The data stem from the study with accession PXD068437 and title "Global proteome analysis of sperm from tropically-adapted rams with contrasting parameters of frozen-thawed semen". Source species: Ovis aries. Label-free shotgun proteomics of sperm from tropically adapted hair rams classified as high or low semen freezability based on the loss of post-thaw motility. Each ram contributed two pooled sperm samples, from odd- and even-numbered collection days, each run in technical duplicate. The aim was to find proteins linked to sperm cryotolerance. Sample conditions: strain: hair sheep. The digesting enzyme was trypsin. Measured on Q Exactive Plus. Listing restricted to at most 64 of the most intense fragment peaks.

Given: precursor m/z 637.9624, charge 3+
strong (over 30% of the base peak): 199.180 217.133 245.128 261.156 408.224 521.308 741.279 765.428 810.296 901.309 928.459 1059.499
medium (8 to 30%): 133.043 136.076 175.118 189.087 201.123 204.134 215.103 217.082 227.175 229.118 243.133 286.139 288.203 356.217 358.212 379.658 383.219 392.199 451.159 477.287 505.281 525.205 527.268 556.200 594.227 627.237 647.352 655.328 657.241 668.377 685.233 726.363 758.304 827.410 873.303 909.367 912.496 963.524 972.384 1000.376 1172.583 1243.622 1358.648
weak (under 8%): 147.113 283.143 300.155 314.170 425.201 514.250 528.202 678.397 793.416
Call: SESDHANC[Carbamidomethyl]VFPFIFGGK, probability 99%
Modifications: carbamidomethylation on C8; Calculated mass: 1910.8621 Da; Share of listed intensity explained: 52%; Cleavages seen: 13 of 16; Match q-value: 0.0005; Peptide ends: one end was not made by the enzyme; Residues whose order the peaks leave open: S1-E2, S3-H5
Ion assignments: 765.428 y7; 408.224 y4; 901.309 b8; 245.128 int(FP); 521.308 y5; 261.156 y3; 741.279 b7; 217.133 int(FP-CO); 912.496 y8; 668.377 y6; 627.237 b6; 1000.376 b9; 189.087 a2; 358.212 int(PFI); 217.082 b2; 133.043 Imm-C(cam); 556.200 b5; 383.219 y7++; 204.134 y2; 451.159 b8++; 505.281 int(FPFI); 972.384 a9; 392.199 int(FPF); 528.202 a5; 147.113 y1